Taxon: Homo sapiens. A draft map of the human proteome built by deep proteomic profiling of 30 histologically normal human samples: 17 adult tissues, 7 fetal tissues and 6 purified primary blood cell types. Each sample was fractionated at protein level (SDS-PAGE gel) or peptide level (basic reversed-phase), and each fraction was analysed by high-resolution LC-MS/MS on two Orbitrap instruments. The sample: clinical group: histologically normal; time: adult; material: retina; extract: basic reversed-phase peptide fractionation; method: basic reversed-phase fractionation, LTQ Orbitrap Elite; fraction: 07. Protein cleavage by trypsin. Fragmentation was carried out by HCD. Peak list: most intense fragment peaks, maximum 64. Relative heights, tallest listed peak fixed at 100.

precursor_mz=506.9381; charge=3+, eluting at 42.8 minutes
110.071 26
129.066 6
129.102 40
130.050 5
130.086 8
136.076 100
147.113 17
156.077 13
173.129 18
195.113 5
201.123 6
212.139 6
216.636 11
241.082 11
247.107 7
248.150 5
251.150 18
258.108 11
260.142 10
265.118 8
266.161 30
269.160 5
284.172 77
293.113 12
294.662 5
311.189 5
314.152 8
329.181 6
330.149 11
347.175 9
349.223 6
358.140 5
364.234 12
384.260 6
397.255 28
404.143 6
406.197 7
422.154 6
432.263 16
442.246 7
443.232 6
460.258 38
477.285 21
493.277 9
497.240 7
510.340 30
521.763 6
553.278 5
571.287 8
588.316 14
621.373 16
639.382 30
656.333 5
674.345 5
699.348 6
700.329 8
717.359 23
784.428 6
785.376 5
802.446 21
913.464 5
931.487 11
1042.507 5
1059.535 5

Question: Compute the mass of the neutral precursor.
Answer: 1517.792 Da; that is (m/z − 1.00728) times 3.

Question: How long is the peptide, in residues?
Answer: The peptide has 12 residues.

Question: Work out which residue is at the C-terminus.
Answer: Lysine, K.

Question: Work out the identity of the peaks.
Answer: y1 +K 147.113 | y2 +H 284.172 | y3 +I 397.255 | y4 +L 510.340 | y5 +E 639.382 | y6 +Y 802.446 | y7 +E 931.487 | b2 +KM 260.142 | b3 +S 347.175 | b4 +I 460.258 | b5 +Q 588.316 | b5^2 294.662 | b6 +E 717.359 | y1-18 129.102 | y1-17 130.086 | y2-18 266.161 | y5-18 621.373 | y5-18^2 311.189 | y6-18 784.428 | y8-17^2 521.763 | b3-17 330.149 | b4-18 442.246 | b4-17 443.232 | b5-17 571.287 | b6-18 699.348 | b6-17 700.329 | a4 432.263 | internal SI-28 173.129 | internal SI 201.123 | internal IH 251.150 | internal QE 258.108 | internal EY-28 265.118 | internal EY 293.113 | internal SIQ 329.181 | internal LIH 364.234 | internal EYE-18 404.143 | internal YEL 406.197 | internal EYE 422.154 | internal ELIH 493.277 | H immonium 110.071 | Y immonium 136.076

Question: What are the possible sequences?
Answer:
1. KMSIQEYELIHK | 0.99